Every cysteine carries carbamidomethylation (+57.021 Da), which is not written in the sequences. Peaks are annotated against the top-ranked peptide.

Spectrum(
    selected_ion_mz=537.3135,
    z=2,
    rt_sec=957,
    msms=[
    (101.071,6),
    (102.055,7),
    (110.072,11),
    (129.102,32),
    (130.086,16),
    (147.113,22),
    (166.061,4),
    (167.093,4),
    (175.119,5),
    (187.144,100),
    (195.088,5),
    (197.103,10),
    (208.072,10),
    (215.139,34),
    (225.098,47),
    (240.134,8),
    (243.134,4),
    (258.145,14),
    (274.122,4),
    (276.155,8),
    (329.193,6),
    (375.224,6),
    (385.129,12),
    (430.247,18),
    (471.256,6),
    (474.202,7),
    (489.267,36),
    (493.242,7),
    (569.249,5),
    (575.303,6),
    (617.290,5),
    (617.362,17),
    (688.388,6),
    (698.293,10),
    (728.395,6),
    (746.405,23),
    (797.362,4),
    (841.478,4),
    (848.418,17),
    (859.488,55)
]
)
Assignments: 147.113 y(1) +K, 489.267 y(5), 617.362 y(6) +K, 746.405 y(7) +E, 859.488 y(8) +I, 430.247 y(8) 2+, 215.139 b(2) +TI, 129.102 y(1)-H2O, 130.086 y(1)-NH3, 471.256 y(5)-H2O, 728.395 y(7)-H2O, 841.478 y(8)-H2O, 187.144 a(2), 240.134 int EK-H2O, 243.134 int IE, 258.145 int EK, 102.055 Imm-E
Sequences that fit: {"TIIEKPTGSK": "99%"}
Mods: none
Chemical formula: C47H84N12O16
Theoretical neutral mass: 1072.6128 Da
Explained intensity: 66%
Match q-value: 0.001
Peptide ends: one end was not made by the enzyme
Residues the ladder does not order: T1-I2, P6-S9

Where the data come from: Proteins were cut into peptides with trypsin. The spectra were recorded on Q Exactive HF-X.